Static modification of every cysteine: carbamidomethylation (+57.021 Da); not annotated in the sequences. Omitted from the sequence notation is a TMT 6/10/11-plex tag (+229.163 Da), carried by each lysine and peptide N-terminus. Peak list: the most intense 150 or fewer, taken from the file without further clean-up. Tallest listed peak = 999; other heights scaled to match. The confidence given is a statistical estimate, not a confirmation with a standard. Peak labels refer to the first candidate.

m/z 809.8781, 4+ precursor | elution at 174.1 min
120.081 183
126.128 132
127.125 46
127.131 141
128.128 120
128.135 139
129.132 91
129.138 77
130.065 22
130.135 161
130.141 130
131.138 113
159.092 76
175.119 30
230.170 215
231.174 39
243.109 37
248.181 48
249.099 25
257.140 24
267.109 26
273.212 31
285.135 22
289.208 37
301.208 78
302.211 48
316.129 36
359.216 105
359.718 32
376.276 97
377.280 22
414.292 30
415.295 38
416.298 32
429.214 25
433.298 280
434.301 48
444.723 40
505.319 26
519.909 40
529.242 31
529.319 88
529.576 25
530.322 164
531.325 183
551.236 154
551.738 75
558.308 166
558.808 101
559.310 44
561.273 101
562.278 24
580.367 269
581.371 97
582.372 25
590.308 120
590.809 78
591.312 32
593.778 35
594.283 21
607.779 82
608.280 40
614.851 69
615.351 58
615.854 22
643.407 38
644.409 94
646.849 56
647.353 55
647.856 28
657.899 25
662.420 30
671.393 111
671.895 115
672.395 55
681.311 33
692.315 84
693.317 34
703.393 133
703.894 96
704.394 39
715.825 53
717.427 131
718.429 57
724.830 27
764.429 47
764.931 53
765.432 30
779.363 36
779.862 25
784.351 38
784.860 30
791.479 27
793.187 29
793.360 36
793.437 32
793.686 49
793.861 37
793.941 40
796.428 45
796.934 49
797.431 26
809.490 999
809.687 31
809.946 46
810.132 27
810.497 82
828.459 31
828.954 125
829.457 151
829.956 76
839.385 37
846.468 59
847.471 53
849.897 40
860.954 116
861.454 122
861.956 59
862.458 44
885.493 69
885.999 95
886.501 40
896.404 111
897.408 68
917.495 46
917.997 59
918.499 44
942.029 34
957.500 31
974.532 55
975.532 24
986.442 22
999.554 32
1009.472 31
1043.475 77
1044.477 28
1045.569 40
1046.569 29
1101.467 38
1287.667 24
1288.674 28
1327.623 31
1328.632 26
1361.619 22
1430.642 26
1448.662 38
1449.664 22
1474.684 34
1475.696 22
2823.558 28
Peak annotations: 120.081: immonium F, 126.128: reporter, 127.125: reporter, 127.131: reporter, 128.128: reporter, 128.135: reporter, 129.132: reporter, 129.138: reporter, 130.135: reporter, 130.141: reporter, 131.138: reporter, 175.119: y1, 230.170: whole tag, 231.174: whole tag M+1, 359.216: b1, 561.273: y5, 562.278: y5 M+1, 692.315: y6, 693.317: y6 M+1, 839.385: y7, 896.404: y8, 897.408: y8 M+1, 986.442: b10-CH4SO, 1043.475: y9, 1044.477: y9 M+1, 1101.467: b11-CH4SO, 1327.623: y13, 1328.632: y13 M+1, 1361.619: b13-CH4SO, 1430.642: y29-H2O++, 1474.684: y14, 1475.696: y14 M+1
Best match: EGSGGGGGM[Oxidation]DDIFSHIFGGGLFGFMGNQSR
Confidence in the match: 0.90
PTMs: oxidation on M9; Molecular formula: C137[13C]4H207N38[15N]O45S2; Monoisotopic mass: 3235.4654 Da; Error: +5.5 ppm; Intensity explained: 24%; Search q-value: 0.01; Organism: Homo sapiens; Observed mass: 3235.483 Da; Order taken from the database: G2-I16, G18-L21, G26-S29

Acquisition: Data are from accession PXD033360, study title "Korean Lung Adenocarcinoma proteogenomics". Origin (species): Homo sapiens. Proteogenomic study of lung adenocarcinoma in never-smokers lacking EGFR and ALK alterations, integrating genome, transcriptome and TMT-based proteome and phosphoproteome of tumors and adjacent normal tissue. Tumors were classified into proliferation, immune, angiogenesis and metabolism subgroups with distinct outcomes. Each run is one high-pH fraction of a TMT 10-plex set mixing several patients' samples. The sample was digested using trypsin. Instrument used: Q Exactive. Fragmentation used: HCD.